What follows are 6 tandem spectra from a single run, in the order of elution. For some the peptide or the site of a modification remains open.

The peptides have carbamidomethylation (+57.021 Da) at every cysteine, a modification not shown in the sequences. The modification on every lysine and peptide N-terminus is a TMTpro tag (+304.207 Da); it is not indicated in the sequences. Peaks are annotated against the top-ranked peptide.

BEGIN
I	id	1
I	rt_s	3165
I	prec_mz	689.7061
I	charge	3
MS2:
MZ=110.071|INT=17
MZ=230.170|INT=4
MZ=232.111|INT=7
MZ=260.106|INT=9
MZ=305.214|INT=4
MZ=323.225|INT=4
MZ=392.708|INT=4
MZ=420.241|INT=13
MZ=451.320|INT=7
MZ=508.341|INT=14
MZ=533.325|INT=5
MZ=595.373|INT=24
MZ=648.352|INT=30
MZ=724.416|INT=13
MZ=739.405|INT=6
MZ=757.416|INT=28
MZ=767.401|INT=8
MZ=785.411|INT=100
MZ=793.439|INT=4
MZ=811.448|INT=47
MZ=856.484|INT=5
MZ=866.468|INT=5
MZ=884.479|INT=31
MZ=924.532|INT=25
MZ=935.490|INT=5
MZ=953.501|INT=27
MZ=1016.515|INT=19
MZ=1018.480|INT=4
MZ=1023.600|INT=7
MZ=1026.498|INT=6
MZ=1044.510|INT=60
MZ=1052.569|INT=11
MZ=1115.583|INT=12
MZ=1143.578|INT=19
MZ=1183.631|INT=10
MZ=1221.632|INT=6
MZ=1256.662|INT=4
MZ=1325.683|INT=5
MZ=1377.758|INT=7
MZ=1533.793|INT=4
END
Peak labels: 110.071 is Imm-H, 232.111 is int VC-CO, 260.106 is int VC, 305.214 is cleaved tag, 420.241 is b1, 451.320 is y1, 508.341 is y2, 533.325 is b2, 595.373 is y3, 648.352 is b3, 724.416 is y4, 757.416 is a4, 767.401 is b4-H2O, 785.411 is b4, 793.439 is y5-H2O, 811.448 is y5, 856.484 is a5, 866.468 is b5-H2O, 884.479 is b5, 924.532 is y6, 1016.515 is a6, 1023.600 is y7, 1026.498 is b6-H2O, 1044.510 is b6, 1115.583 is a7, 1143.578 is b7, 1183.631 is y8, 1256.662 is b8, 1325.683 is b9-H2O
Proposed peptide: DLN[Deamidated]HVCVISESGK
Conf.: firm
Modifications: deamidation on N3 | Theoretical neutral mass: 2066.0963 Da | Share of listed intensity explained: 87% | Precursor neutral mass: 2066.096 Da

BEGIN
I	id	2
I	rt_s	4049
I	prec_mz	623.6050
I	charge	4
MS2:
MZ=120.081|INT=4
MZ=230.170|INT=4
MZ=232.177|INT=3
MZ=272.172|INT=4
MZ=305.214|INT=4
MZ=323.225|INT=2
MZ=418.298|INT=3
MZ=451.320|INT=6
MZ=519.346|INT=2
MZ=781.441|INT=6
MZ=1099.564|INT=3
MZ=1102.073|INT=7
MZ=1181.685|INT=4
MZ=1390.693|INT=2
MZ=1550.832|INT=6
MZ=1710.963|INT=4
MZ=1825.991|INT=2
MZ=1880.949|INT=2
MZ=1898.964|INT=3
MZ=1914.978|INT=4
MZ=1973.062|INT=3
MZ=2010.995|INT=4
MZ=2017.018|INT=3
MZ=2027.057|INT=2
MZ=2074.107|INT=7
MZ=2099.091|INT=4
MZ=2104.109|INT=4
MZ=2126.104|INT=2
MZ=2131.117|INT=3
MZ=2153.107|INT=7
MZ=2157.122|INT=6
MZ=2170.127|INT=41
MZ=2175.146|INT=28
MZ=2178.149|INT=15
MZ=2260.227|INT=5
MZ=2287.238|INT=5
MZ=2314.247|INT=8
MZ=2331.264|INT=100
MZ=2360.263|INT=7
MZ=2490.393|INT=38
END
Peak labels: none
Proposed peptide: no peptide assigned
Precursor neutral mass: 2490.391 Da

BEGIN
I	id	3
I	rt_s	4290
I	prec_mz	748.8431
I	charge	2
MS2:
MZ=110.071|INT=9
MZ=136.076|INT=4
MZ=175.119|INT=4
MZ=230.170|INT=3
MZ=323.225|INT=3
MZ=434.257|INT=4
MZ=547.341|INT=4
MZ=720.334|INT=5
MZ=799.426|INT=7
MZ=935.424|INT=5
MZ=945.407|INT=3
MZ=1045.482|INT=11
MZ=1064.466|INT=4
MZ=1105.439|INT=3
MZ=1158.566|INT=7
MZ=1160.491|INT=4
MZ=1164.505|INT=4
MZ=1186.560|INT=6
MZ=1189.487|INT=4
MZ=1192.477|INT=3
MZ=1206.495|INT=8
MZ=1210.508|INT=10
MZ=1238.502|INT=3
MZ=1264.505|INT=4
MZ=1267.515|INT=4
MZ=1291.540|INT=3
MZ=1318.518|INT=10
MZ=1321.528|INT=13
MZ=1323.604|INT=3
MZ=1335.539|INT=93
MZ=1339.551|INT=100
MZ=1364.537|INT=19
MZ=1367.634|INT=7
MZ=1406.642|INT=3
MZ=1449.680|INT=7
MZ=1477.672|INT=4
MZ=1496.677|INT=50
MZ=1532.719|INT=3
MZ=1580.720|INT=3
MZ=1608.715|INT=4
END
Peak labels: 136.076 is Imm-Y, 945.407 is y7, 1105.439 is y8, 1496.677 is precursor
Proposed peptide: SCAQNWIYE + a sodium ion in place of a proton (+21.982 Da) (site open)
Conf.: speculative
Precursor neutral mass: 1495.672 Da

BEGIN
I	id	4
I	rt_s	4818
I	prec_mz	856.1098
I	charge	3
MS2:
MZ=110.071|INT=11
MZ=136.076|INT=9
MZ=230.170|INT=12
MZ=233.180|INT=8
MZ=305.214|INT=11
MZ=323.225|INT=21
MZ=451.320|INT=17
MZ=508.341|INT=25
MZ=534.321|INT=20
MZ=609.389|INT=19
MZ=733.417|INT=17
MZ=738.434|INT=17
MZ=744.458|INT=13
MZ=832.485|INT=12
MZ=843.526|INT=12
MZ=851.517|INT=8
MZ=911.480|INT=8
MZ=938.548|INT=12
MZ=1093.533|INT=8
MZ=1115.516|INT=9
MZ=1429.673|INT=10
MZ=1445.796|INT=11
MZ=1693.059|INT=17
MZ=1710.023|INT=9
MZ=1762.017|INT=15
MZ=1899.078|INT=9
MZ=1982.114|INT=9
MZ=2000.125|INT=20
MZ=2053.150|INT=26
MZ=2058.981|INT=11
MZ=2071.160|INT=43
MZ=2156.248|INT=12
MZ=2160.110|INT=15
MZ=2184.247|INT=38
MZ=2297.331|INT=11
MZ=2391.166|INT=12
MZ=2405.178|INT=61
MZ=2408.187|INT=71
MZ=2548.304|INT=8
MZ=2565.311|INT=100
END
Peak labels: 136.076 is Imm-Y, 305.214 is cleaved tag, 451.320 is y1, 508.341 is y2, 911.480 is b5, 1115.516 is y7, 1429.673 is y11, 2058.981 is b16
Proposed peptide: ENSIYLIGGSIPEEDDGK with a sodium ion in place of a proton (+21.982 Da) (unlocalised)
Conf.: tentative
Precursor neutral mass: 2565.308 Da

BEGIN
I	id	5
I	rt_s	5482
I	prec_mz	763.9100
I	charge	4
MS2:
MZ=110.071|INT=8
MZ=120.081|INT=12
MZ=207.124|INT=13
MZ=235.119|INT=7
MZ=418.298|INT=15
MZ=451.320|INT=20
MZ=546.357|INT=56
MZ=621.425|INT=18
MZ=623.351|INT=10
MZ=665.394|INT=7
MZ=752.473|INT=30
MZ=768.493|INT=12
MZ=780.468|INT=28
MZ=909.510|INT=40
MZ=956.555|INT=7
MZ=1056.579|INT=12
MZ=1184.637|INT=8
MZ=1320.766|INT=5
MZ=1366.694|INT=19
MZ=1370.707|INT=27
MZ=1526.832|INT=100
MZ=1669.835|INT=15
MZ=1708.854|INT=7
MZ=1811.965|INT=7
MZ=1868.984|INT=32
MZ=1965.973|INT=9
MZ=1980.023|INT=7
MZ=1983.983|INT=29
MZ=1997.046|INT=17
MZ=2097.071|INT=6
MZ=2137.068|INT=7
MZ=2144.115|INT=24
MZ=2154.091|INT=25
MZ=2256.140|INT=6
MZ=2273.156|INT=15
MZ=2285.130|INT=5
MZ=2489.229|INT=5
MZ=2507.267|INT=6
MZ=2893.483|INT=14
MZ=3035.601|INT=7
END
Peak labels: none
Proposed peptide: no reliable match
Precursor neutral mass: 3051.611 Da

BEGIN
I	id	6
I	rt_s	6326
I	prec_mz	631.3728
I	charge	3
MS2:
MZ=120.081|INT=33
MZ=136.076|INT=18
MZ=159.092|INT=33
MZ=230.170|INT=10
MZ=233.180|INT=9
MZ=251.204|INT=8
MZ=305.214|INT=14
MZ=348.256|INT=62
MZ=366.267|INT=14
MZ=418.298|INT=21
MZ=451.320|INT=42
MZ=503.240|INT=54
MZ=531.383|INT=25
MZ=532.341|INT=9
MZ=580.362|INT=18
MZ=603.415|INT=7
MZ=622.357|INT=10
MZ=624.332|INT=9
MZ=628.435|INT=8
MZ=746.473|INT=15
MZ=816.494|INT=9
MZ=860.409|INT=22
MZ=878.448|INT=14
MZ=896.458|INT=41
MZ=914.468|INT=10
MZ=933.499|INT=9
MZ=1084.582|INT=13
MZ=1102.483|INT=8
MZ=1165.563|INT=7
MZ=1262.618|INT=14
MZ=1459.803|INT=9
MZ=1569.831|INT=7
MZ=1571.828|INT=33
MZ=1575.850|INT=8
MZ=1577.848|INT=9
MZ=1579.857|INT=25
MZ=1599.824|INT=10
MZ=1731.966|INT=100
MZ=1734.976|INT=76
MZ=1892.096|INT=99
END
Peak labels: 305.214 is cleaved tag, 451.320 is y1, 816.494 is b5-H2O, 1084.582 is b7, 1892.096 is precursor
Proposed peptide: SVETLLDLIMK and a sodium ion in place of a proton (+21.982 Da), position not fixed by the fragments
Conf.: speculative
Precursor neutral mass: 1891.097 Da

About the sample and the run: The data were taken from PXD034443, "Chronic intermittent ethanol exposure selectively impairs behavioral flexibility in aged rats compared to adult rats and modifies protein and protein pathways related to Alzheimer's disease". Material from Rattus norvegicus was analysed. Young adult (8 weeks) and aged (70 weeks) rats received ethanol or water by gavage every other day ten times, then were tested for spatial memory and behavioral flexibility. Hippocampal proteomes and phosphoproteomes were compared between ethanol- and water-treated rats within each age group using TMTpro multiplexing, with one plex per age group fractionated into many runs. Experimental condition: material: hippocampus; time: aged (70 weeks old at start); tmt mix: ethanol gavage and water gavage rats; fraction: 19. Digestion enzyme: trypsin. Run on Q Exactive HF.